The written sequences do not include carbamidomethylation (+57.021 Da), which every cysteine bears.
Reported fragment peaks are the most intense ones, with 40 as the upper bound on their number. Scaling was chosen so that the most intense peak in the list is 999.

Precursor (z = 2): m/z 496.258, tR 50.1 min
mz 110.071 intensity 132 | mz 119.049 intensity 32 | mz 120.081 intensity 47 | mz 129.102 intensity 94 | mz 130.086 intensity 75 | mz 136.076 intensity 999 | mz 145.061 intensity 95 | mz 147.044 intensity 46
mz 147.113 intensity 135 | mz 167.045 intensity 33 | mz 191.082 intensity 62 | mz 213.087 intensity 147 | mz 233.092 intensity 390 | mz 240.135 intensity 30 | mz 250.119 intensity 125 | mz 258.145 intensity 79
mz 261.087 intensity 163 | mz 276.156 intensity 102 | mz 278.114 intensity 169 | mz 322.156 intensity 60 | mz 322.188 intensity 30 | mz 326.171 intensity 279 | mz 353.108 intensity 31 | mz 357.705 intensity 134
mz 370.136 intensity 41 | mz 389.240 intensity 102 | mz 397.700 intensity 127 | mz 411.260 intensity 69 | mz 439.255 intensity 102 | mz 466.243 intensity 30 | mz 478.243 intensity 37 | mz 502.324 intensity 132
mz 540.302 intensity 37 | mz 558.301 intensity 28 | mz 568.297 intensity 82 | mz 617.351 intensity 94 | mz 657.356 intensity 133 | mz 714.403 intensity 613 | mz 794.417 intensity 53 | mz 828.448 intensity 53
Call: YNPDLLEK (confidence 99%)
Modifications: none | Theoretical neutral mass: 990.5022 Da | Explained intensity: 70% | Backbone bonds with an ion: 7 of 7 | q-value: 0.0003 | Species: Dehalobacter restrictus | Measured neutral mass: 990.501 Da | Order taken from the database: none
Peak assignments: 129.102 y1-H2O | 130.086 y1-NH3 | 136.076 Y immonium | 147.113 y1 | 213.087 int PD | 250.119 a2 | 258.145 y2-H2O | 261.087 b2-NH3 | 276.156 y2 | 278.114 b2 | 326.171 int PDL | 357.705 y6++ | 389.240 y3 | 439.255 int PDLL | 502.324 y4 | 568.297 int PDLLE | 617.351 y5 | 714.403 y6 | 828.448 y7

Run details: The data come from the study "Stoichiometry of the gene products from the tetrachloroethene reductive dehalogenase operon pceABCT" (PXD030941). Taxon: Dehalobacter restrictus. The peptides come from proteins digested with trypsin. Spectra were acquired by HCD fragmentation; the instrument was Orbitrap Exploris 480.